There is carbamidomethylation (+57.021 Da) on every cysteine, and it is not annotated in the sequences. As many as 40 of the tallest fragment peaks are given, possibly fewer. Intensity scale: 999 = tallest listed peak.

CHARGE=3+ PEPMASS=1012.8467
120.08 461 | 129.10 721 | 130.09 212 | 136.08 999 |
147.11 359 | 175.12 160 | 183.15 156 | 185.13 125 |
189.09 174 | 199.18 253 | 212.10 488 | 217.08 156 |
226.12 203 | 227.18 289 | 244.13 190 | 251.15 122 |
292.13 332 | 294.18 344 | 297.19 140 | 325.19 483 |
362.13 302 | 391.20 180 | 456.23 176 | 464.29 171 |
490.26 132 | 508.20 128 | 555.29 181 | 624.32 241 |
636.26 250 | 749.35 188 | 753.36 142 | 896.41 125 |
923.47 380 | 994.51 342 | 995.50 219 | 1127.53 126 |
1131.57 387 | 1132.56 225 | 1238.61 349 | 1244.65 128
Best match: DTYQQLFDKVPNIMVIHAGLECGLFK
How sure: confident
Mods: only the fixed ones; Formula: C138H214N34O39S2; Theoretical neutral mass: 3035.5249 Da; Bond coverage: 15 of 25; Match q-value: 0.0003; From protein: Cytosol non-specific dipeptidase (pepD, B4EUU6); Protein positions: 413-438; Organism: Proteus mirabilis; Neutral mass: 3035.518 Da; Order not shown by the fragments: D1-T2, Y3-Q4, D8-V10, P11-V15, G19-L20, G23-L24
Annotated peaks: 120.08: imm(F) | 129.10: y1-H2O | 130.09: y1-NH3 | 136.08: imm(Y) | 147.11: y1 | 189.09: a2 | 212.10: internal-PN | 217.08: b2 | 244.13: internal-DK | 251.15: internal-IH | 292.13: internal-YQ | 294.18: y2 | 325.19: internal-PNI | 362.13: b3-H2O | 391.20: internal-FDK | 456.23: internal-PNIM | 464.29: y4 | 508.20: b4 | 555.29: internal-PNIMV | 624.32: y5 | 636.26: b5 | 749.35: b6 | 753.36: y6 | 896.41: b7 | 923.47: y8 | 994.51: y9 | 1131.57: y10 | 1238.61: b10 | 1244.65: y11

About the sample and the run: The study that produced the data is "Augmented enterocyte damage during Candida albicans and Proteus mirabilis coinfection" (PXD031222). Species listed for the study: Candida albicans and Proteus mirabilis HI4320. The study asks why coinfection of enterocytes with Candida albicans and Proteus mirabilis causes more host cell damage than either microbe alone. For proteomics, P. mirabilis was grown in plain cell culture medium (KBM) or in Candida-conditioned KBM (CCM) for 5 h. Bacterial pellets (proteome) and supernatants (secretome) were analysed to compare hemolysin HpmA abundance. Conditions of this sample: strain: HI4320; medium: KBM cell culture medium; treatment: none (unconditioned medium); time: 5 h. The peptides come from proteins digested with trypsin. Mass spectrometer used: Q Exactive HF.